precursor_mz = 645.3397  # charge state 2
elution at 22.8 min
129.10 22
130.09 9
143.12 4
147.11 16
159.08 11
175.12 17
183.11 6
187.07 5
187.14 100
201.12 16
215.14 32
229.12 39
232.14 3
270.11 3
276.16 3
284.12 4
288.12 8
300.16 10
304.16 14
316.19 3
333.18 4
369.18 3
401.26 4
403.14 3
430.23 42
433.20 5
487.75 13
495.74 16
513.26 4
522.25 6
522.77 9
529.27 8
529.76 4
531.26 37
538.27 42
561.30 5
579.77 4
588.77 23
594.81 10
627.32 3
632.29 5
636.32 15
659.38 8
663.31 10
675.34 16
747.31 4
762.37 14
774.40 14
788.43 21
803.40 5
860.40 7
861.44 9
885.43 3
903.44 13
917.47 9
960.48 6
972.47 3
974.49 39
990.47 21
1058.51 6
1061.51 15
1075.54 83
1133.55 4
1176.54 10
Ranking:
- TLTGELNKEER (prob. 99%)
Error: +2.0 ppm
Observed mass: 1288.665 Da
Order not fixed by the main ion series: N7-K8
Ions assigned: 159.08 is internal TG; 175.12 is y1; 187.07 is internal GE; 187.14 is a2; 215.14 is b2; 270.11 is internal TGE-H2O; 288.12 is internal TGE; 300.16 is internal GEL; 304.16 is y2; 316.19 is b3; 433.20 is y3; 487.75 is y8++; 529.27 is y9-H2O++; 529.76 is y9-NH3++; 538.27 is y9++; 594.81 is y10++; 675.34 is y5; 788.43 is y6; 917.47 is y7; 974.49 is y8; 1058.51 is y9-NH3; 1075.54 is y9

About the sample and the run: The sample: organism: Metallosphaera javensis; material: whole cells; treatment: none (host monoculture). Protease: trypsin. Fragmentation by HCD; spectra measured on Orbitrap Exploris 480.